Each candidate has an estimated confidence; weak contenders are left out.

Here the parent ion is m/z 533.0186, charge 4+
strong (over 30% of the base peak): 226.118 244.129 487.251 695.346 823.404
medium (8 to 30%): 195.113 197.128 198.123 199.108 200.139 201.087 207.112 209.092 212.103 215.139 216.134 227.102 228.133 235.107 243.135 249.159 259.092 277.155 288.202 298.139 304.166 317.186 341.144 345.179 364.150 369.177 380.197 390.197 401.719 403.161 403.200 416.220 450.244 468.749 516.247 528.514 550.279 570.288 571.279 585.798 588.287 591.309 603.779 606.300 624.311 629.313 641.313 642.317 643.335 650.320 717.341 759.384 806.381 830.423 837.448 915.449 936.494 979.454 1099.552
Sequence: DKSKEEIEAYLQAHPNEK
Probability: 0.99
Not ruled out: n/a
Monoisotopic mass: 2128.0437 Da
Matched intensity: 66%
Bond coverage: 11 of 17
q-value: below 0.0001
Order taken from the database: D1-K2, S3-E6, N16-K18
Fragment annotation: 390.197 [y3]; 487.251 [y4]; 624.311 [y5]; 695.346 [y6]; 823.404 [y7]; 936.494 [y8]; 468.749 [y8^2+]; 1099.552 [y9]; 550.279 [y9^2+]; 585.798 [y10^2+]; 650.320 [y11^2+]; 629.313 [y16^3+]; 244.129 [b2]; 717.341 [b6]; 830.423 [b7]; 606.300 [y5-H2O]; 806.381 [y7-NH3]; 403.200 [y7-H2O^2+]; 641.313 [y11-H2O^2+]; 226.118 [b2-H2O]; 227.102 [b2-NH3]; 570.288 [b5-H2O]; 216.134 [a2]; 528.514 [precursor-H2O^4+]; 201.087 [int. EA]; 207.112 [int. AY-CO]; 212.103 [int. PN]; 215.139 [int. EI-CO]; 235.107 [int. AY]; 243.135 [int. EI]; 249.159 [int. YL-CO]; 259.092 [int. EE]; 277.155 [int. YL]; 341.144 [int. PNE]; 345.179 [int. SKE]; 364.150 [int. EAY]; 450.244 [int. LQAH]

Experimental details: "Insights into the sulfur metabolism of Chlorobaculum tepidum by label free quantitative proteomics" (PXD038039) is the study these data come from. Sample source (organism): Chlorobaculum tepidum TLS. The sample: material: whole cell lysate; time: 20 hours post incubation. Digest: trypsin. Peptide fragmentation: HCD.